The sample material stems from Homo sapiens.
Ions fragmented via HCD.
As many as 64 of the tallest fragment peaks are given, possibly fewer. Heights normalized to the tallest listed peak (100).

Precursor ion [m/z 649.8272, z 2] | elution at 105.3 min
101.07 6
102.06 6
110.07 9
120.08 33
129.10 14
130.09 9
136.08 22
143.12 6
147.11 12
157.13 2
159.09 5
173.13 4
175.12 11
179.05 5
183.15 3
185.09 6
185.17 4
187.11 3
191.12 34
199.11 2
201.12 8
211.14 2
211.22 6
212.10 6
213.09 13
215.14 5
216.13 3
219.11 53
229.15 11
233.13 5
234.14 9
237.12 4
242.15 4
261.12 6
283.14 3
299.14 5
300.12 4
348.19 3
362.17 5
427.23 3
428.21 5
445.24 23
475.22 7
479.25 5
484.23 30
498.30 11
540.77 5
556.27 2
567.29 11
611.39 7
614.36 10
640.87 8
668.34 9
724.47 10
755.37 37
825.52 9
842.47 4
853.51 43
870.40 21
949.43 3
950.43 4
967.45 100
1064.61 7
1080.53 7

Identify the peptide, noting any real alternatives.
AFLPDSTGSFTR, probability 0.99

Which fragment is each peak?
175.12  y1
567.29  y5
668.34  y6
755.37  y7
870.40  y8
967.45  y9
484.23  y9++
1080.53  y10
540.77  y10++
219.11  b2
949.43  y9-H2O
950.43  y9-NH3
475.22  y9-H2O++
191.12  a2
183.15  int. LP-CO
185.09  int. PD-CO
211.14  int. LP
213.09  int. PD
300.12  int. PDS
120.08  Imm-F

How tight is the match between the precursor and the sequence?
Theoretical m/z = 649.8224, thus error = +7.4 ppm.

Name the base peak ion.
Peak m/z 967.45 -> y9: the last 9 residues (PDSTGSFTR), charge 1+.